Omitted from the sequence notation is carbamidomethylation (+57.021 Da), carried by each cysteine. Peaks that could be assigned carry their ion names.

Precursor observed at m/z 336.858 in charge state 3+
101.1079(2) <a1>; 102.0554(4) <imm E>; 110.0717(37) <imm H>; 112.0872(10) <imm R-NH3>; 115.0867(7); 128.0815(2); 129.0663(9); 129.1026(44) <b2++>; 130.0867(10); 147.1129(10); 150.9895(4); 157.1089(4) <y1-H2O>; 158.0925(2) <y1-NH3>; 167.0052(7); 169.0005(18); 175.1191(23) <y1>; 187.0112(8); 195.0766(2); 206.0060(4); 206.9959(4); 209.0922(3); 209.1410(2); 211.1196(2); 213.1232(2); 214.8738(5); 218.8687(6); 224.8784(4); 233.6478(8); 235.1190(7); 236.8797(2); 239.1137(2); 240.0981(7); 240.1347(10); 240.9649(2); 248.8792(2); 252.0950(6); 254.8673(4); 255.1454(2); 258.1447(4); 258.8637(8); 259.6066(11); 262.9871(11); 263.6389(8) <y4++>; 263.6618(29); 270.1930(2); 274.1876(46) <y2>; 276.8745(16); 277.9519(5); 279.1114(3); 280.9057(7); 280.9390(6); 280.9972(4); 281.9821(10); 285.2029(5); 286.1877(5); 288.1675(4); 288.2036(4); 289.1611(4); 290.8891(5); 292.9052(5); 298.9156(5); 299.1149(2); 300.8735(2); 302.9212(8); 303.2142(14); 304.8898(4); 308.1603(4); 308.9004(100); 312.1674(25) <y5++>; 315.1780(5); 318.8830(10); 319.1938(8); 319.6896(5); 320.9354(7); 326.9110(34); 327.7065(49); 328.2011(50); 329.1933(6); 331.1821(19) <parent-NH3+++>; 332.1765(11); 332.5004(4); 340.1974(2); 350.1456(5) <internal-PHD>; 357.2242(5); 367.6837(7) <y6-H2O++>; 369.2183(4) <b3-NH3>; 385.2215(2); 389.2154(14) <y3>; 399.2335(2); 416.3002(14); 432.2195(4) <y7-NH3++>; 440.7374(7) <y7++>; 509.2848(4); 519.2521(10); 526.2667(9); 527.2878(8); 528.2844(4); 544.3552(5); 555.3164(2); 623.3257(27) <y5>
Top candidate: KKEPHDVR
P(correct): 0.99
Modified residues: none
Chemical formula: C43H73N15O13
Calculated monoisotopic mass: 1007.5512 Da
Bonds covered: 7 of 7
From protein: ATP-dependent RNA helicase DHX29 (DHX29, Q7Z478)
Residues: 358-365
Organism: Homo sapiens
Order not shown by the fragments: none

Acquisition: Material from Homo sapiens was analysed. The sample: material: cell line; strain: OVCA433. Proteolysis: trypsin. Tandem mass spectra were obtained by HCD.